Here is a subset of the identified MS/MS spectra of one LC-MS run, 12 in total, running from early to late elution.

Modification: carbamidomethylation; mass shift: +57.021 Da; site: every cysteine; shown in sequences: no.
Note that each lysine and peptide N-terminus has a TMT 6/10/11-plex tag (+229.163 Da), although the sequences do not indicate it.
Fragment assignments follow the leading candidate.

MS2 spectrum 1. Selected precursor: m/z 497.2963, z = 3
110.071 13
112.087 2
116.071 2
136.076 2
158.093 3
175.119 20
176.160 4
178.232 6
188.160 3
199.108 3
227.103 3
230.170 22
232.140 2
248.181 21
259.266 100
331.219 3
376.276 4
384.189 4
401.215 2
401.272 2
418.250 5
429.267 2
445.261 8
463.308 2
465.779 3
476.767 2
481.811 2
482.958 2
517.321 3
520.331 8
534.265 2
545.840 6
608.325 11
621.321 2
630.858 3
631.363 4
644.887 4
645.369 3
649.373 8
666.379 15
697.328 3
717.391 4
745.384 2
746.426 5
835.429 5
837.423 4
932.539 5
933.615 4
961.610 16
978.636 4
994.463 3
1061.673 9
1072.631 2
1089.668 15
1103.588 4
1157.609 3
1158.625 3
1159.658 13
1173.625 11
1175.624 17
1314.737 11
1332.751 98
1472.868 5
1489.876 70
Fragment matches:
y1 +R: 175.119
y3 +PE: 401.215
y7: 1072.631
y8 +S: 1159.658
b1 +T: 331.219
b2 +S: 418.250
b3 +V: 517.321
b5 +SK: 961.610
b6 +Q: 1089.668
y1-NH3: 158.093
y3-NH3: 384.189
a5: 933.615
a6: 1061.673
parent: 1489.876
Imm-R-NH3: 112.087
cleaved tag: 230.170
Suggested sequence: TSVSKQPER (0.90)
Matched intensity: 30%
Species: Bacillus subtilis
Observed mass: 1488.867 Da

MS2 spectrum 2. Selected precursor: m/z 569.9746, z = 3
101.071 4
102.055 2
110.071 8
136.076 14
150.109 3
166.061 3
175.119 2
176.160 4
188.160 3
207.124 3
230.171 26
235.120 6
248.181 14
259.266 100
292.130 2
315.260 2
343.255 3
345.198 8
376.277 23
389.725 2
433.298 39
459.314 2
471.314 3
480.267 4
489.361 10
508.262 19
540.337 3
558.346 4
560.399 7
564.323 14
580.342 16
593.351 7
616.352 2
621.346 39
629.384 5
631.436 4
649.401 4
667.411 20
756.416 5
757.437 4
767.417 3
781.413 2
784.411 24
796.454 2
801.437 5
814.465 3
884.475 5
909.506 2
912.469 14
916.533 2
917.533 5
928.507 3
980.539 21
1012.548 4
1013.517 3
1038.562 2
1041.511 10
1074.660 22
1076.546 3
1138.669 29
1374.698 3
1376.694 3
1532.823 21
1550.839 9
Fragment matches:
y1 +K: 376.277
y2 +G: 433.298
y4 +PH: 667.411
y5 +E: 796.454
b1 +D: 345.198
b2 +Y: 508.262
b3 +L: 621.346
b4 +Y: 784.411
b5 +Q: 912.469
b6 +E: 1041.511
y4-H2O: 649.401
y5-H2O++: 389.725
a2: 480.267
a3: 593.351
a4: 756.416
a5: 884.475
a6: 1013.517
Imm-Q: 101.071
Imm-E: 102.055
Imm-H: 110.071
Imm-Y: 136.076
cleaved tag: 230.171
Suggested sequence: DYLYQEPHGK (0.99)
Matched intensity: 44%
Species: Bacillus subtilis
Observed mass: 1706.902 Da
Probable co-eluting peptide: LQSAQGNM(ox)AAIK (3+, m/z 569.33): b2 471.314, y2 489.361, b3 558.346, y3 560.399, b4 629.384, y4 631.436, b6 814.465, b7 928.507

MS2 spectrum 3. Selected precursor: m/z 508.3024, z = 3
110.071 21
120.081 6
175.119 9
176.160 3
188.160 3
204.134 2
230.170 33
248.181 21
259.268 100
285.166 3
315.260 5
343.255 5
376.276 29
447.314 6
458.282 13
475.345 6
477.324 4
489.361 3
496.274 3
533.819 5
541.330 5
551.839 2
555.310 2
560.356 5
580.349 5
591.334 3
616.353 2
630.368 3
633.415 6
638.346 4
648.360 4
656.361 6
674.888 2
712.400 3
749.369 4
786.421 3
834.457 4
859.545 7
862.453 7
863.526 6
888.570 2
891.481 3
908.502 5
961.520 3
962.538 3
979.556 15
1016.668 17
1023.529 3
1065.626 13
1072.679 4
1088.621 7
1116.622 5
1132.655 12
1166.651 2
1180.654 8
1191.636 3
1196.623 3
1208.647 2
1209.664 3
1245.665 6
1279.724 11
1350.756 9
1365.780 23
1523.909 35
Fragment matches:
y1 +R: 175.119
y7: 1065.626
y8 +D: 1180.654
b1 +I: 343.255
b2 +D: 458.282
b4 +GT: 616.353
b6 +VK: 1072.679
a1: 315.260
Imm-F: 120.081
cleaved tag: 230.170
Suggested sequence: IDGTVKFER (0.90)
Matched intensity: 17%
Species: Bacillus subtilis
Observed mass: 1521.885 Da

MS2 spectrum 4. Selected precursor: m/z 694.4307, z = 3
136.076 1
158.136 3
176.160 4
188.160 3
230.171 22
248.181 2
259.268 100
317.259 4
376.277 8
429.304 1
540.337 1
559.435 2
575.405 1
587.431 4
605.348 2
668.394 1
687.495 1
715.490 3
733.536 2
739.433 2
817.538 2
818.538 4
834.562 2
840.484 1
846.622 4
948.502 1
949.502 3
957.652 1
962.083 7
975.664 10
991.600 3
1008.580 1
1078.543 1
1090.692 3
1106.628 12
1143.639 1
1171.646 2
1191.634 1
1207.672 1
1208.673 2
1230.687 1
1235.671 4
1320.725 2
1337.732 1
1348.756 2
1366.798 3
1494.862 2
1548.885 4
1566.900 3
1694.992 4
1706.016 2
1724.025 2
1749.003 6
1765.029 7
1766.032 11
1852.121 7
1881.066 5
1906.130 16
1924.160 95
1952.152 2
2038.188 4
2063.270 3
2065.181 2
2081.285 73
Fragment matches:
y1 +K: 376.277
y2 +K: 733.536
y3 +L: 846.622
y4 +E: 975.664
y5 +D: 1090.692
y7 +FE: 1366.798
y8 +Q: 1494.862
b1 +K: 587.431
b2 +Q: 715.490
b4 +FE: 991.600
b5 +D: 1106.628
b6 +E: 1235.671
b7 +L: 1348.756
b8 +K: 1706.016
y4-H2O: 957.652
a1: 559.435
a2: 687.495
a3: 834.562
a6: 1207.672
parent: 2081.285
cleaved tag: 230.171
Suggested sequence: KQFEDELKK (0.90)
Matched intensity: 33%
Species: Bacillus subtilis
Observed mass: 2080.270 Da

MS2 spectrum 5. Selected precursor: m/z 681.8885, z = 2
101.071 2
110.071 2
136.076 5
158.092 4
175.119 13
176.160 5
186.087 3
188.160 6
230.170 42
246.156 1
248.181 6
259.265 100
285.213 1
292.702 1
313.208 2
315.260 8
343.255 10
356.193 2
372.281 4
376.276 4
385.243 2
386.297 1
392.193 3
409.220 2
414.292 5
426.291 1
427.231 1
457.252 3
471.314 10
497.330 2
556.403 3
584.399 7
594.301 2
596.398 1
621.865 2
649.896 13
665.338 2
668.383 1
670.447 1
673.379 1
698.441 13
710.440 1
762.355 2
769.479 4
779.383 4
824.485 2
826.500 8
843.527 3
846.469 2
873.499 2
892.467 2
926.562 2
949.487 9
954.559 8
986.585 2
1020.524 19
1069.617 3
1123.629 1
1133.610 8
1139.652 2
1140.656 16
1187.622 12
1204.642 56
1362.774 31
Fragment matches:
y1 +R: 175.119
y2 +A: 246.156
y3 +Y: 409.220
y5 +GQ: 594.301
y6 +A: 665.338
y7 +N: 779.383
y8 +L: 892.467
y9 +G: 949.487
y10 +A: 1020.524
b1 +L: 343.255
b2 +A: 414.292
b3 +G: 471.314
b4 +L: 584.399
b5 +N: 698.441
b6 +A: 769.479
b7 +G: 826.500
b8 +Q: 954.559
y1-NH3: 158.092
y3-NH3: 392.193
y7-NH3: 762.355
a1: 315.260
a2: 386.297
a4: 556.403
a5: 670.447
a8: 926.562
parent-NH3++: 673.379
parent: 1362.774
int. AGLN: 356.193
Imm-Q: 101.071
Imm-Y: 136.076
cleaved tag: 230.170
Suggested sequence: LAGLNAGQYAR (0.99)
Matched intensity: 46%
Species: Bacillus subtilis
Observed mass: 1361.762 Da

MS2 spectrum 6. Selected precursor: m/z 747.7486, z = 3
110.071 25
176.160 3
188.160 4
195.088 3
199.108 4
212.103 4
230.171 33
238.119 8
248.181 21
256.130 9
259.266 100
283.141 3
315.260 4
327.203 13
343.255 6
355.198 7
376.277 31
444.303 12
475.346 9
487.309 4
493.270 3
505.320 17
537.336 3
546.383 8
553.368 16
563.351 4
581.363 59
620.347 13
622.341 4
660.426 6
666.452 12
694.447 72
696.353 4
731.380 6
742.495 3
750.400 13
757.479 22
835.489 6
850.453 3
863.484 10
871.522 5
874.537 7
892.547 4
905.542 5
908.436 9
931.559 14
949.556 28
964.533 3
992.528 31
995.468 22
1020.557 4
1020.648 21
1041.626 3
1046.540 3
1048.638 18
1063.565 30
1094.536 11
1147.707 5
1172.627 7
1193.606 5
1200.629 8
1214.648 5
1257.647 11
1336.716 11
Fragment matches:
y1 +K: 376.277
y2 +E: 505.320
y3 +D: 620.347
y5 +CQ: 908.436
y6 +S: 995.468
y7 +V: 1094.536
y8 +V: 1193.606
b1 +L: 343.255
b2 +T: 444.303
b3 +H: 581.363
b4 +L: 694.447
b6 +PT: 892.547
b8 +GV: 1048.638
b9 +V: 1147.707
y2-H2O: 487.309
y4-NH3: 731.380
b3-H2O: 563.351
b6-H2O: 874.537
b7-H2O: 931.559
a1: 315.260
a3: 553.368
a4: 666.452
a8: 1020.648
int. PT: 199.108
int. PTG-H2O: 238.119
int. PTG: 256.130
int. PTGV: 355.198
Imm-H: 110.071
cleaved tag: 230.171
Suggested sequence: LTHLPTGVVVSCQDEK (0.99)
Matched intensity: 53%
Species: Bacillus subtilis
Observed mass: 2240.224 Da

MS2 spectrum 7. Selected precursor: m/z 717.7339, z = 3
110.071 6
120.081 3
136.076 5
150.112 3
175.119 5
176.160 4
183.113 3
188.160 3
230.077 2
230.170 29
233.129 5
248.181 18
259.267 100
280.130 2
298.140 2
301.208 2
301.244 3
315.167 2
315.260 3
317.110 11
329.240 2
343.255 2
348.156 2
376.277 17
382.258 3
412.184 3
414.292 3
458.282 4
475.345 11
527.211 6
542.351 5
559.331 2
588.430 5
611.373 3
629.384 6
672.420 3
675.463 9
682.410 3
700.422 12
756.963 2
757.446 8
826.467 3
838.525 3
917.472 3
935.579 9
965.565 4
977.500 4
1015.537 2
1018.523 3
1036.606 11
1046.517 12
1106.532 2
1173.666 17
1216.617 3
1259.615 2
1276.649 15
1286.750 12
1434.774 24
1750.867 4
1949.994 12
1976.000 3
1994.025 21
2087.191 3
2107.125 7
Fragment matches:
y1 +K: 376.277
y2 +V: 475.345
y3 +I: 588.430
y4 +S: 675.463
y5 +Y: 838.525
y6 +P: 935.579
b1 +A: 301.208
b2 +I: 414.292
b3 +Q: 542.351
b4 +S: 629.384
b5 +A: 700.422
b6 +G: 757.446
b7 +C: 917.472
b8 +E: 1046.517
b10 +VA: 1216.617
b4-H2O: 611.373
b5-H2O: 682.410
a8: 1018.523
int. PYS: 348.156
Imm-Y: 136.076
cleaved tag: 230.170
Suggested sequence: AIQSAGCEVAPYSIVK (0.99)
Matched intensity: 31%
Species: Bacillus subtilis
Observed mass: 2150.180 Da

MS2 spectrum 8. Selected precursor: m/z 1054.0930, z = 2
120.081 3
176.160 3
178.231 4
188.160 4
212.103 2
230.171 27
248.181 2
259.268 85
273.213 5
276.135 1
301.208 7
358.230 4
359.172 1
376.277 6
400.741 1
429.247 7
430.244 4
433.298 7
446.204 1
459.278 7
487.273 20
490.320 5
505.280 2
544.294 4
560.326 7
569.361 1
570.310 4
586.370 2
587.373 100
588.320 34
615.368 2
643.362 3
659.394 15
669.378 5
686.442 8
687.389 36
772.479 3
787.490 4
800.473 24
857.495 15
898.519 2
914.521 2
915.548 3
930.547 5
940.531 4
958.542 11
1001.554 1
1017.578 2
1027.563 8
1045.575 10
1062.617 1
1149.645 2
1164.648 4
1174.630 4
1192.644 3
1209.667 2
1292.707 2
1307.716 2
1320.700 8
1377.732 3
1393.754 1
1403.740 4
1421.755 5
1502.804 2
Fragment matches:
y1 +K: 376.277
y2 +G: 433.298
y3 +G: 490.320
y4 +P: 587.373
y5 +V: 686.442
y6 +T: 787.490
y7 +Q: 915.548
y8 +F: 1062.617
y9 +S: 1149.645
y11 +GT: 1307.716
b1 +A: 301.208
b2 +G: 358.230
b3 +E: 487.273
b4 +T: 588.320
b5 +V: 687.389
b6 +L: 800.473
b7 +G: 857.495
b8 +T: 958.542
b9 +S: 1045.575
b10 +F: 1192.644
b11 +Q: 1320.700
b12 +T: 1421.755
y4-H2O: 569.361
y7-NH3: 898.519
b4-H2O: 570.310
b5-H2O: 669.378
b8-H2O: 940.531
b9-H2O: 1027.563
b10-H2O: 1174.630
b12-H2O: 1403.740
b13-H2O: 1502.804
a1: 273.213
a3: 459.278
a4: 560.326
a5: 659.394
a6: 772.479
a8: 930.547
a9: 1017.578
a10: 1164.648
a11: 1292.707
a12: 1393.754
int. PGG: 212.103
int. FQ: 276.135
Imm-F: 120.081
cleaved tag: 230.171
Suggested sequence: AGETVLGTSFQTVPGGK (0.99)
Matched intensity: 76%
Species: Bacillus subtilis
Observed mass: 2106.171 Da

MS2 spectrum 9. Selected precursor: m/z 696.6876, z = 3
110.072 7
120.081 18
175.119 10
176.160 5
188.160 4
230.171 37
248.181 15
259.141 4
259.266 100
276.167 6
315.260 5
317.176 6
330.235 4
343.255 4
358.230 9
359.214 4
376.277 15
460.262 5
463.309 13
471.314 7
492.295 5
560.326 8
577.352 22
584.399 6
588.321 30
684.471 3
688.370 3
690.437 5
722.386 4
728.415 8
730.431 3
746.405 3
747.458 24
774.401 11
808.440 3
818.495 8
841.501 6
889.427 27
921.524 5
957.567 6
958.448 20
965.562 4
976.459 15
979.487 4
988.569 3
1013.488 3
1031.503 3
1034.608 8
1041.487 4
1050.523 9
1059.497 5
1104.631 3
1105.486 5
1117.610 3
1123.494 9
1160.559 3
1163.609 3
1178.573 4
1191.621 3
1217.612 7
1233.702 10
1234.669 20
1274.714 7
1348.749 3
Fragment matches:
y1 +K: 376.277
y2 +S: 463.309
y3 +N: 577.352
y4 +L: 690.437
y5 +G: 747.458
y6 +A: 818.495
y7 +F: 965.562
b1 +E: 359.214
b2 +T: 460.262
b3 +Q: 588.321
b4 +W: 774.401
b5 +D: 889.427
b6 +S: 976.459
b7 +M(ox): 1123.494
y5-NH3: 730.431
b6-H2O: 958.448
b7-CH4SO: 1059.497
b7-H2O: 1105.486
a3: 560.326
a4: 746.405
Imm-F: 120.081
cleaved tag: 230.171
Suggested sequence: ETQWDSM(ox)FAGLNSK (0.99)
Matched intensity: 47%
Species: Bacillus subtilis
Observed mass: 2087.041 Da

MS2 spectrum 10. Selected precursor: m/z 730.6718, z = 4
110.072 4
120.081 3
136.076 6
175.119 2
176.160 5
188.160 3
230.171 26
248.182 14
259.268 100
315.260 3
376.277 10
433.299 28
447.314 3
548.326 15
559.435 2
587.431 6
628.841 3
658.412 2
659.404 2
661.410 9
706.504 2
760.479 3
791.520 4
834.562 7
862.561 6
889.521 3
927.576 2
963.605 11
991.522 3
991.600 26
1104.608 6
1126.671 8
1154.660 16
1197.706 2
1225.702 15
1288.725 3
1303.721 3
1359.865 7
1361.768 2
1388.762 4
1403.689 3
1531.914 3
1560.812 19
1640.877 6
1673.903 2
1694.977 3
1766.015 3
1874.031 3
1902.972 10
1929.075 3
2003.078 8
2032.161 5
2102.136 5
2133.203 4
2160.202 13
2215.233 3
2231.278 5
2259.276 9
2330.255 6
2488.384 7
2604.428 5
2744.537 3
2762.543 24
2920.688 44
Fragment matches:
y1 +K: 376.277
y2 +G: 433.299
y3 +D: 548.326
y4 +I: 661.410
y5 +V: 760.479
y6 +E: 889.521
y8 +IK: 1359.865
y10 +GD: 1531.914
y11 +Y: 1694.977
y12 +A: 1766.015
y13 +Y: 1929.075
b1 +K: 587.431
b3 +FG: 791.520
b4 +A: 862.561
b5 +E: 991.600
b6 +Y: 1154.660
b7 +A: 1225.702
b8 +Y: 1388.762
b10 +GD: 1560.812
b11 +I: 1673.903
b13 +KE: 2160.202
b14 +V: 2259.276
a1: 559.435
a2: 706.504
a4: 834.562
a5: 963.605
a6: 1126.671
a7: 1197.706
a14: 2231.278
Imm-F: 120.081
Imm-Y: 136.076
cleaved tag: 230.171
Suggested sequence: KFGAEYAYGDIKEVIDGK (0.99)
Matched intensity: 48%
Species: Bacillus subtilis
Observed mass: 2918.658 Da

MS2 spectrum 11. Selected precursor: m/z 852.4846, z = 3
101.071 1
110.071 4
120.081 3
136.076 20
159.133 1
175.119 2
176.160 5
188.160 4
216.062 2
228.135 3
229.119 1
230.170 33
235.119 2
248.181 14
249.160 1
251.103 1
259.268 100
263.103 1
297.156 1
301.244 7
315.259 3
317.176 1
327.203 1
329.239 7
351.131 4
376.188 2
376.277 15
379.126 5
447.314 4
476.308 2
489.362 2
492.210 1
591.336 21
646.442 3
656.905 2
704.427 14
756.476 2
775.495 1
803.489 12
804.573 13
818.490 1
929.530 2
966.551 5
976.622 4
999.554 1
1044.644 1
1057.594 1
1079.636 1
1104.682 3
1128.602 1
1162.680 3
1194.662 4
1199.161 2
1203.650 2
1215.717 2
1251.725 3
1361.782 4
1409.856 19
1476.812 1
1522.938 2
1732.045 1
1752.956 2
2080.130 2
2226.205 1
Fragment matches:
y1 +K: 376.277
y2 +A: 447.314
y3 +K: 804.573
y5 +GD: 976.622
y6 +Q: 1104.682
y8 +EQ: 1361.782
y9 +D: 1476.812
y11 +YL: 1752.956
y14 +DLV: 2080.130
b1 +V: 329.239
b2 +F: 476.308
b3 +D: 591.336
b5 +LV: 803.489
b6 +Y: 966.551
b7 +L: 1079.636
b8 +D: 1194.662
y7-NH3: 1215.717
a1: 301.244
a5: 775.495
int. FDL: 376.188
Imm-Q: 101.071
Imm-F: 120.081
Imm-Y: 136.076
cleaved tag: 230.170
Suggested sequence: VFDLVYLDEQQGDKAK (0.99)
Matched intensity: 43%
Species: Bacillus subtilis
Observed mass: 2554.432 Da

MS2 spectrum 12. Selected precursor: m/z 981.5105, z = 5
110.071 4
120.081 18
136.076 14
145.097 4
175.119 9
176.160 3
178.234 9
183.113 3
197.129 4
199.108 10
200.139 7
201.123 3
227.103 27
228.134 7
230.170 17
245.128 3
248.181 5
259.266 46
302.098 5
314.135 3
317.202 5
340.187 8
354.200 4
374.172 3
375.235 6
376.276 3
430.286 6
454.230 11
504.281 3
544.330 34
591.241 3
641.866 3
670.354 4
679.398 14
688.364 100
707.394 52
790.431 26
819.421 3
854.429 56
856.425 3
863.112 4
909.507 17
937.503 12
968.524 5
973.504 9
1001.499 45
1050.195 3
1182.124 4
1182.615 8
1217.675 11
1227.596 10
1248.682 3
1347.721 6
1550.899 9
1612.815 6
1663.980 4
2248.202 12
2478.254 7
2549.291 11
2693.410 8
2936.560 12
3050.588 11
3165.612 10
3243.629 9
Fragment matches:
y1 +R: 175.119
y3 +IS: 375.235
y4 +E: 504.281
y6 +PS: 688.364
y9 +GKD: 1217.675
y12 +HEE: 1612.815
y15++ +PLI: 968.524
y22: 2693.410
y25 +DIE: 3050.588
b1 +S: 317.202
b2 +I: 430.286
b3 +N: 544.330
b4 +Y: 707.394
b5 +M(ox): 854.429
b6 +F: 1001.499
b8 +PE: 1227.596
y2-NH3: 245.128
y6-H2O: 670.354
b5-CH4SO: 790.431
b6-CH4SO: 937.503
a4: 679.398
a6: 973.504
int. IS-H2O: 183.113
int. PE-CO: 199.108
int. IN-CO: 200.139
int. IS: 201.123
int. PE: 227.103
int. IN: 228.134
int. PSE: 314.135
int. PEL: 340.187
int. FPE: 374.172
int. PELN: 454.230
Imm-H: 110.071
Imm-F: 120.081
Imm-Y: 136.076
cleaved tag: 230.170
Suggested sequence: SINYM(ox)FPELNITANDIESSWAGLRPLIHEEGKDPSEISR (0.90)
Matched intensity: 73%
Species: Bacillus subtilis
Observed mass: 4902.516 Da

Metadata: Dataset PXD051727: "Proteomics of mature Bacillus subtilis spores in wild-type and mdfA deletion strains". Sample: Bacillus subtilis PY79. The peptides result from digestion with trypsin. Spectrometer: Orbitrap Fusion.